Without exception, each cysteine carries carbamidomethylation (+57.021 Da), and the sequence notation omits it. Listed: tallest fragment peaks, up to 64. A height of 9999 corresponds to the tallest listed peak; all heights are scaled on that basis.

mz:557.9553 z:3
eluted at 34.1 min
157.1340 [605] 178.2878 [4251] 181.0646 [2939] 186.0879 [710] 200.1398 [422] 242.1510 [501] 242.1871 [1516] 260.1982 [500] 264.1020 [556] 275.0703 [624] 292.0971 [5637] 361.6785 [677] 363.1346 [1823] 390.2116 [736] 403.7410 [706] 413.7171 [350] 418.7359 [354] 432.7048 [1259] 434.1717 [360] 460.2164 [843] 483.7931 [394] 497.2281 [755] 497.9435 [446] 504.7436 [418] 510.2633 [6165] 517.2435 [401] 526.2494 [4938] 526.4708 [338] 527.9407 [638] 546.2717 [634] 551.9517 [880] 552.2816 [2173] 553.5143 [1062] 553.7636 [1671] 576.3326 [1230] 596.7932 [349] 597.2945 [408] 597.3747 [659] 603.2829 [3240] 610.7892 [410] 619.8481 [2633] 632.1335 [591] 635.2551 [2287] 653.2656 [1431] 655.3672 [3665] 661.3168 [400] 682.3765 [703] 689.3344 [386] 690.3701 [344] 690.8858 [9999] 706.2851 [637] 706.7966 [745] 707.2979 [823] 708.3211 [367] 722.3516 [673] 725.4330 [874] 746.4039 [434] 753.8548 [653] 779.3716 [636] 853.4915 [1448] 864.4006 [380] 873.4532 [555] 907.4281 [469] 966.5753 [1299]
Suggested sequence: M[+31.9898]QAASGQLQQSHLLK - fairly high, 90%
Mods: dioxidation on M1 | Mass error: +1.8 ppm | Matched intensity: 47% | Bond coverage: 9 of 14 | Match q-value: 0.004 | From protein: Large ribosomal subunit protein uL29 (rpmC, P0A7M8) | Location: 30-44 | Species: Escherichia coli | Precursor neutral mass: 1670.844 Da | Order not shown by the fragments: M1-Q2, G6-Q7, S11-L13, L14-K15
Fragment annotation:
| m/z | ion |
|---|---|
| 690.8858 | y13 2+ |
| 292.0971 | b2 |
| 655.3672 | y12 2+ |
| 619.8481 | y11 2+ |
| 552.2816 | p-NH3 3+ |
| 363.1346 | b3 |
| 242.1871 | y2-H2O |
| 853.4915 | y7 |
| 966.5753 | y8 |
| 576.3326 | y10 2+ |
| 551.9517 | p-H2O 3+ |
| 725.4330 | y6 |
| 186.0879 | internal-GQ |
| 682.3765 | y13-NH3 2+ |
| 597.3747 | y5 |
| 706.2851 | b7 |
| 275.0703 | b2-NH3 |
| 264.1020 | a2 |
| 242.1510 | internal-QL |
| 260.1982 | y2 |
| 746.4039 | y14-NH3 2+ |
| 483.7931 | y8 2+ |
| 434.1717 | b4 |
| 418.7359 | y7-NH3 2+ |

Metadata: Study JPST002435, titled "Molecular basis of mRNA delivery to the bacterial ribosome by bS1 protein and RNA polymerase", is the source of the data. The specimen is from Escherichia coli. Sample details: fraction: peptide SEC fraction 10. Cleavage enzyme: trypsin. Run on Orbitrap Fusion Lumos, fragmented with HCD.